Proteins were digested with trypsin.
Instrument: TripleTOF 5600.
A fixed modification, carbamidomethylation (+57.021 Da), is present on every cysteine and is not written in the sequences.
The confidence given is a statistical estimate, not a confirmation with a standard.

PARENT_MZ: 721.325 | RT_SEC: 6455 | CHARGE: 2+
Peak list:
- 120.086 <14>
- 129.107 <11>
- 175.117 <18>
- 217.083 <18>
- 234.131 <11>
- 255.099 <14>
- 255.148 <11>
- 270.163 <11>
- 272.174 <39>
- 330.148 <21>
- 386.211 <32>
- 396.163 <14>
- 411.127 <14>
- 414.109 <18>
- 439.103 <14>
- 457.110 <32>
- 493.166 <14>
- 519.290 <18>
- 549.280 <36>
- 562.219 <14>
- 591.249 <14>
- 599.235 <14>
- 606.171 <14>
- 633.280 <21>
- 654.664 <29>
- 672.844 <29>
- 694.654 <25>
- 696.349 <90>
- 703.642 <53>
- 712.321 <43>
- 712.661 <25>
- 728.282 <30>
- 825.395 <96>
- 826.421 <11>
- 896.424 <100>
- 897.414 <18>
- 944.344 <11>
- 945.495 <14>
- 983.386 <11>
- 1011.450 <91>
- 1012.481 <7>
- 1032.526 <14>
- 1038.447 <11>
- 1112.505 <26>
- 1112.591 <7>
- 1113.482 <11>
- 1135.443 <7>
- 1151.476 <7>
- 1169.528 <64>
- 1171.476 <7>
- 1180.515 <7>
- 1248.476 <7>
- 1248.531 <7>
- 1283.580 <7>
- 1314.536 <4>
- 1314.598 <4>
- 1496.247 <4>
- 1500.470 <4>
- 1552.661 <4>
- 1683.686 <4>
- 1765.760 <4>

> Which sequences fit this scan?
1. GTNGTDAEFYNPR 90%

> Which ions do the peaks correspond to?
175.117: y1
272.174: y2
386.211: y3
549.280: y4
696.349: y5
825.395: y6
896.424: y7
1011.450: y8
1112.505: y9
1169.528: y10
1283.580: y11
255.148: y2-NH3
633.280: y11-H2O²⁺
599.235: b7-H2O
728.282: b8-H2O
712.321: parent-H2O²⁺
217.083: internal TD

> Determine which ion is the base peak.
m/z 896.424 is y7: the last 7 residues (AEFYNPR), charge 1+.

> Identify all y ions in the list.
y1, y2, y3, y4, y5, y6, y7, y8, y9, y10 and y11.